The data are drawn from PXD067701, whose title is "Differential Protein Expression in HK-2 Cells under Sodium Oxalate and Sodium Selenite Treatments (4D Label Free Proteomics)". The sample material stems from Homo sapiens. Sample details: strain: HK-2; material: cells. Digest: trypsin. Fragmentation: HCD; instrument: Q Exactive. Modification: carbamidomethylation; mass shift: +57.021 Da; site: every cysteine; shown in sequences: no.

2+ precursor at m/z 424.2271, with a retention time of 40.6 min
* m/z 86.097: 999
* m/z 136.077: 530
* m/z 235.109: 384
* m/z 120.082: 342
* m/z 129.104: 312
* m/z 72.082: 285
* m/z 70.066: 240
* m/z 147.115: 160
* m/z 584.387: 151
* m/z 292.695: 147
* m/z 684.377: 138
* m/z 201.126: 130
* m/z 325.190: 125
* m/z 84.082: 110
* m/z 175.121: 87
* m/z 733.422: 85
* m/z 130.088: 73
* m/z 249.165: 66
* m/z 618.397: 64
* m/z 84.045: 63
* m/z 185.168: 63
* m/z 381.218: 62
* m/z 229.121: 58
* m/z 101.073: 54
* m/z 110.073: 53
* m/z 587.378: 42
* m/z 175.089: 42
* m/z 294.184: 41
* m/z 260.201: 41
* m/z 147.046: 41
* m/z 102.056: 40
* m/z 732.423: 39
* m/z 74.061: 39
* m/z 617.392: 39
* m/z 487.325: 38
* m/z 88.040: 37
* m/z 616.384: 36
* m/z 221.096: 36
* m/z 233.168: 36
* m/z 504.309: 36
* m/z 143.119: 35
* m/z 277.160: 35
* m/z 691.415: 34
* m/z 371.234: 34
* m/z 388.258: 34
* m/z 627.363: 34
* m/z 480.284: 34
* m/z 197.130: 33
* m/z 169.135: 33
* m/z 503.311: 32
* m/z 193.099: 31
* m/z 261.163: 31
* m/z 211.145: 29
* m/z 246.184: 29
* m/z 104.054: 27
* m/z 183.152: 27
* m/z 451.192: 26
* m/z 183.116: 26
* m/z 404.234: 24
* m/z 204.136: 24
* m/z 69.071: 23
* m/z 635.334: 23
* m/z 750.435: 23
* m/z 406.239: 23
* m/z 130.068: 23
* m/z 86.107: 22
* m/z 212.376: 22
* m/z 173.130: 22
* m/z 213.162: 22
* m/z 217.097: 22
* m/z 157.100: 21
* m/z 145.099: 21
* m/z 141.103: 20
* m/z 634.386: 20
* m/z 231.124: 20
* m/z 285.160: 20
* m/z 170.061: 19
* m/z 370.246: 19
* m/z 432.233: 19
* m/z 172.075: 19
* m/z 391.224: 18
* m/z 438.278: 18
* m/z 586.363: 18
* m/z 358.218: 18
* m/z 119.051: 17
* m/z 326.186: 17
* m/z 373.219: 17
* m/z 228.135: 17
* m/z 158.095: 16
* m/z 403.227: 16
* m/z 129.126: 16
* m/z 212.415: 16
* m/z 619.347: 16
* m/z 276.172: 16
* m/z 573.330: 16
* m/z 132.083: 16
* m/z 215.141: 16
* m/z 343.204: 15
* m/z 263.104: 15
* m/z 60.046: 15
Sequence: YGFVSFK (confidence 90%)
Elemental formula: C43H58N8O10; Error: +14.2 ppm; Share of listed intensity explained: 33%; Bonds covered: 6 of 6; Measured neutral mass: 846.440 Da; Order not fixed by the main ion series: none
Fragment ions:
y1: 147.115
y2: 294.184
y3: 381.218
y4: 480.284
y5: 627.363
y6: 684.377
b2: 221.096
y1-H2O: 129.104
y1-NH3: 130.088
y2-H2O: 276.172
y2-NH3: 277.160
a2: 193.099
imm S: 60.046
imm V: 72.082
imm K-NH3: 84.082
imm F: 120.082
imm Y: 136.077